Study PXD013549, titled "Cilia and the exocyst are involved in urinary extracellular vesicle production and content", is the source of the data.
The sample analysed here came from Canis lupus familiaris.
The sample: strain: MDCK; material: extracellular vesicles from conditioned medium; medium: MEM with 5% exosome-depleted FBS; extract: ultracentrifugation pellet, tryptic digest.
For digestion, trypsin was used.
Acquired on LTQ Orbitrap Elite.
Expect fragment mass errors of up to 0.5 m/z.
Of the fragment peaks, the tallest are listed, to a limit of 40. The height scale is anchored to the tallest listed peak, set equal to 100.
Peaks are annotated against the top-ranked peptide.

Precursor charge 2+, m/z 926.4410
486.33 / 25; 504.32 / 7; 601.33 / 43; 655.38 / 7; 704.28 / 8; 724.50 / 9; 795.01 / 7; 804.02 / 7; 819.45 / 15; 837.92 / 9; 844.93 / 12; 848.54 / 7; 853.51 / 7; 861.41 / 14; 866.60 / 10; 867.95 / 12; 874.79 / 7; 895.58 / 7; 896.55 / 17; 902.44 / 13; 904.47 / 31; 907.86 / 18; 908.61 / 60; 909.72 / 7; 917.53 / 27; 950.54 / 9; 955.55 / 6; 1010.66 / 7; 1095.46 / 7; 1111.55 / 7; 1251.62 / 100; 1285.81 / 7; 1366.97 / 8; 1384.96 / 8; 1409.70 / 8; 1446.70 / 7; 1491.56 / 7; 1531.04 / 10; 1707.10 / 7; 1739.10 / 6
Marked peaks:
| m/z | ion |
|---|---|
| 655.38 | y_5 |
| 902.44 | y_7 |
| 1251.62 | y_10 |
| 486.33 | b_4 |
| 601.33 | b_5 |
| 950.54 | b_8 |
| 1409.70 | b_12-H2O |
| 819.45 | b_7-H2O or y_13^2 |
| 917.53 | prec-H2O^2 |
Suggested sequence: ITRDDHVIC[+57.0215]STEYSR 99%
Formula: C76H122N24O28S | Precursor mass error: +5.0 ppm | Matched intensity: 42% | Cleavages seen: 4 of 14 | Residues whose order the peaks leave open: I1-D4, H6-I8, C9-S10, T11-R15